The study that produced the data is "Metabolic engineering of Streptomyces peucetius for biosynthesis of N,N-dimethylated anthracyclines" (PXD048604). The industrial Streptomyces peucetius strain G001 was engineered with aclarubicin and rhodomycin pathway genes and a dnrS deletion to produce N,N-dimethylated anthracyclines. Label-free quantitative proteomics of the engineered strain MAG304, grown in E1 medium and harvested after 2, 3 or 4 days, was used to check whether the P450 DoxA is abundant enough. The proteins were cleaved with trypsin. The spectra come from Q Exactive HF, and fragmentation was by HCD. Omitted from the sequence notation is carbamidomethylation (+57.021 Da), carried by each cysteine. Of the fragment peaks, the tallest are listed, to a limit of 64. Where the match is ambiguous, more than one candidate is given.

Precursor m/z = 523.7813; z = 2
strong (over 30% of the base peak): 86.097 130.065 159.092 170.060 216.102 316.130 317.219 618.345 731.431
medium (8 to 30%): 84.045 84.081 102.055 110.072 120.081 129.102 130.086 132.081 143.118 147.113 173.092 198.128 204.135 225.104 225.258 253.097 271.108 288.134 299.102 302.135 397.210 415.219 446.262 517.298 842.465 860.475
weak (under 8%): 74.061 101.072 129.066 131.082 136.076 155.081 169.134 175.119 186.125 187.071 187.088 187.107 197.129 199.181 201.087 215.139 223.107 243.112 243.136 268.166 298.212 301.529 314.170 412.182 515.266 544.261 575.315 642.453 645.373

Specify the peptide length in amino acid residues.
It contains 9 residues.

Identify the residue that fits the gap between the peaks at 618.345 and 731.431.
Spacing 113.086 -> leucine or isoleucine (L/I), residue mass 113.084.

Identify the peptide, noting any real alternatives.
#1 WELTAELGK, secure

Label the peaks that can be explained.
mz,ion
74.061,immonium T
84.045,immonium E-H2O
84.081,immonium K-NH3
86.097,immonium L/I
102.055,immonium E
129.102,y1-H2O
130.086,y1-NH3
147.113,y1
155.081,internal TA-H2O
159.092,immonium W
173.092,internal TA
186.125,y2-H2O
187.107,y2-NH3
197.129,internal LT-H2O
201.087,internal AE
204.135,y2
215.139,internal LT
243.136,internal EL
288.134,a2
302.135,internal TAE
314.170,internal AEL
316.130,b2
317.219,y3
415.219,internal ELTA
446.262,y4
515.266,precursor-NH3^2+
517.298,y5
618.345,y6
731.431,y7
842.465,y8-H2O
860.475,y8

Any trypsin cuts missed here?
There are none.